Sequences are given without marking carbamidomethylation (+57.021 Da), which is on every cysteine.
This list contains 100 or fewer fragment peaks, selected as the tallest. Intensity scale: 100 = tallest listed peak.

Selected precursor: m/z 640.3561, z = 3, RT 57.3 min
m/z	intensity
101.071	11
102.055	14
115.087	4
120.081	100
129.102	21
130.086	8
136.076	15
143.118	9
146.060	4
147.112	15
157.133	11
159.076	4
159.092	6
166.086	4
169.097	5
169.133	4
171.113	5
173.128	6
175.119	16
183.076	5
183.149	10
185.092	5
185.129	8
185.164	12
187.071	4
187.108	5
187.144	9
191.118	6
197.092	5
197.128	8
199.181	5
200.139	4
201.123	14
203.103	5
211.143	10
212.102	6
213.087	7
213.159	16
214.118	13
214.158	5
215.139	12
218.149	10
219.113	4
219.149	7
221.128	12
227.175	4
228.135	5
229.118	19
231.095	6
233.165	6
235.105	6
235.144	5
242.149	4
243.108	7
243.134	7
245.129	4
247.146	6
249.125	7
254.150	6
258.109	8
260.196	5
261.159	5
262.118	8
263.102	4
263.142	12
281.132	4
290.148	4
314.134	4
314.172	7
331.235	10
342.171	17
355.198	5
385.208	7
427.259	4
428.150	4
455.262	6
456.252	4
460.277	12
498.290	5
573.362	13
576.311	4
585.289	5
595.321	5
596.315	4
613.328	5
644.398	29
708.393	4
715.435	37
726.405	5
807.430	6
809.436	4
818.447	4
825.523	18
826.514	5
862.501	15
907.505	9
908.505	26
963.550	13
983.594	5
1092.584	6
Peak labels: 147.112 = y1, 218.149 = y2, 331.235 = y3, 460.277 = y4, 573.362 = y5, 644.398 = y6, 715.435 = y7, 862.501 = y8, 963.550 = y9, 1092.584 = y10, 214.118 = b2, 342.171 = b3, 455.262 = b4, 613.328 = b6, 726.405 = b7, 129.102 = y1-18, 130.086 = y1-17, 200.139 = y2-18, 201.123 = y2-17, 197.092 = b2-17, 595.321 = b6-18, 708.393 = b7-18, 809.436 = b8-18, 290.148 = internal FAA, 314.172 = internal AIE, 385.208 = internal AAIE, 101.071 = imm. Q, 102.055 = imm. E, 120.081 = imm. F
Ranked matches:
1. VNQIGTLTETFAAIELAK, probability 0.99
PTMs: none
Molecular formula: C86H143N21O28
Calculated monoisotopic mass: 1918.0411 Da
Explained intensity: 45%
Cleavages seen: 15 of 17
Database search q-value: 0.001
Observed mass: 1918.046 Da

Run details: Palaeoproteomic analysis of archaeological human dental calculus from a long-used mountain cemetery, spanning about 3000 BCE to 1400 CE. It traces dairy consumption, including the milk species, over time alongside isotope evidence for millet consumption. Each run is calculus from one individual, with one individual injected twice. The sample: organism: Homo sapiens; material: dental calculus; extract: EDTA demineralization, FASP tryptic digest. Enzyme used for proteolysis: trypsin. Acquisition instrument: Q Exactive HF.